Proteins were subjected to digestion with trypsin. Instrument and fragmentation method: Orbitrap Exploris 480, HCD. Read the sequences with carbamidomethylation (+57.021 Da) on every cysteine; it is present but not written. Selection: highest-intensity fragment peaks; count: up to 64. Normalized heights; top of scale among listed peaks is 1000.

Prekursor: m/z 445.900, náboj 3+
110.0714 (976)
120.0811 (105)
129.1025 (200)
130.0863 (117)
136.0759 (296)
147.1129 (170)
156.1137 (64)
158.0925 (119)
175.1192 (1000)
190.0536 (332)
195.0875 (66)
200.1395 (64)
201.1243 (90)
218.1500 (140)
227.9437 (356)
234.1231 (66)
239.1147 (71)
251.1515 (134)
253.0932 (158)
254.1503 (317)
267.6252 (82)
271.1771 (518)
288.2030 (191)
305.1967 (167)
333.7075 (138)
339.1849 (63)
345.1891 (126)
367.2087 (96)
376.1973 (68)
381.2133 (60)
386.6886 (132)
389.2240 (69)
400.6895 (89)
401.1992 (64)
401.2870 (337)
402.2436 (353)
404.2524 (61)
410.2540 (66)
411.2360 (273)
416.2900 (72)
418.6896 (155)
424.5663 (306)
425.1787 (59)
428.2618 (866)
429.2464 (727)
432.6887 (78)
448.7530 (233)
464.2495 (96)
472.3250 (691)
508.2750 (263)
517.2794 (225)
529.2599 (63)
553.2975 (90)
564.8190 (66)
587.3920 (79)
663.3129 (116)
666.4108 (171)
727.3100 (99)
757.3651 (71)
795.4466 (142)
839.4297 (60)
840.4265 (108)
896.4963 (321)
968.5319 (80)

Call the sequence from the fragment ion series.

Charge 3+ and m/z 445.900 put the neutral mass of the precursor at 1334.678 Da.

y ladder, read from the C-terminal end, beginning with water plus a proton (19.018):
y1 175.1192: +156.1014 = R
y2 288.2030: +113.0838 = L/I
y3 401.2870: +113.0840 = L/I
y4 472.3250: +71.0380 = A
y6 666.4108: +194.0858 = possibly G + H, or P + P
y7 795.4466: +129.0358 = E
y8 896.4963: +101.0497 = T
Delta mass, final y ion to intact peptide (MH+): 439.19 = an unread stretch

The b ladder begins at 1.007 (a proton) and is read from the N-terminus:
b1 190.0536: +189.0463 = M(+15.99) with the terminal +42.01
b 727.3100: +537.2564 = an unread stretch

The complement of y 896.4963 lies 250.14 from b 190.0536: possibly H + L/I
The complement of y 666.4108 lies 57.03 from b 727.3100: G
The complement of y 472.3250 lies 137.06 from b 727.3100: H

Putting the steps together: (ac)-M(ox)(250.14 Da)TEGHALLR. This is not a full sequence. L is written for L/I.

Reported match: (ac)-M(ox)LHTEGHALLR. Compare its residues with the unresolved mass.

250.14: LH, 250.143 by calculation
Peptide mass: 1334.677 Da (calculated).

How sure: high, 99%
Annotation: immonium H 110.0714, y1-NH3 158.0925, y1 175.1192, b1 190.0536, int GH 195.0875, int HT 239.1147, int LH 251.1515, y2-NH3 271.1771, y2 288.2030, y5²⁺ 305.1967, y6²⁺ 333.7075, y9³⁺ 345.1891, b3-CH4SO 376.1973, y7-H2O²⁺ 389.2240, y3 401.2870, parent-CH4SO³⁺ 424.5663, int HTEG 425.1787, b7²⁺ 432.6887, y8²⁺ 448.7530, y4 472.3250, y9-H2O²⁺ 508.2750, y9²⁺ 517.2794, y10-H2O²⁺ 564.8190, b6-CH4SO 663.3129, y6 666.4108, b6 727.3100, y7 795.4466, y8 896.4963